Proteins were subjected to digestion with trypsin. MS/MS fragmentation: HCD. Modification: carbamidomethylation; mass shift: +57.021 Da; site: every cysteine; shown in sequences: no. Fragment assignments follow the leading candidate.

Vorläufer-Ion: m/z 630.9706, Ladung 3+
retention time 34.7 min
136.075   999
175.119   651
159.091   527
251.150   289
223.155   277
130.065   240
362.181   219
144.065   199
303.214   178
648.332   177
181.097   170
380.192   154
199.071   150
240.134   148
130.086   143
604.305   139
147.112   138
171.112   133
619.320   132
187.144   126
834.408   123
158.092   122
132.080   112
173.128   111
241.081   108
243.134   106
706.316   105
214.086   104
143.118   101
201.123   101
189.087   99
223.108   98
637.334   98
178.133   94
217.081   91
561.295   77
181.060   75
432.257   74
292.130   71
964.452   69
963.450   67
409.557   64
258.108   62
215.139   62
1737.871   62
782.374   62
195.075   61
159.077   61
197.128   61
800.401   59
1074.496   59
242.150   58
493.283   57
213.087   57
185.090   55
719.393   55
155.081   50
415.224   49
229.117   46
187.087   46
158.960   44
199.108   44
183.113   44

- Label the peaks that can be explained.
  imm(Y): 136.08
int(IG-28): 143.12
y1-17: 158.09
imm(W): 159.09
int(IG): 171.11
y1: 175.12
int(SE-28): 189.09
int(SE-18): 199.07
int(LE-28): 215.14
int(SE): 217.08
a2: 223.16
int(LE): 243.13
b2: 251.15
int(QE): 258.11
int(YQ): 292.13
y2: 303.21
b3-18: 362.18
b3: 380.19
y3-17: 415.22
y3: 432.26
b4: 493.28
y4: 561.30
b6-18: 619.32
b6: 637.33
y5: 648.33
b7-18: 782.37
b7: 800.40
y6: 834.41
y7: 963.45
y7+i: 964.45
y8-17: 1074.50

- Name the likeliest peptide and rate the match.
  {"HLEIGSYQEWSEEKR": "99%"}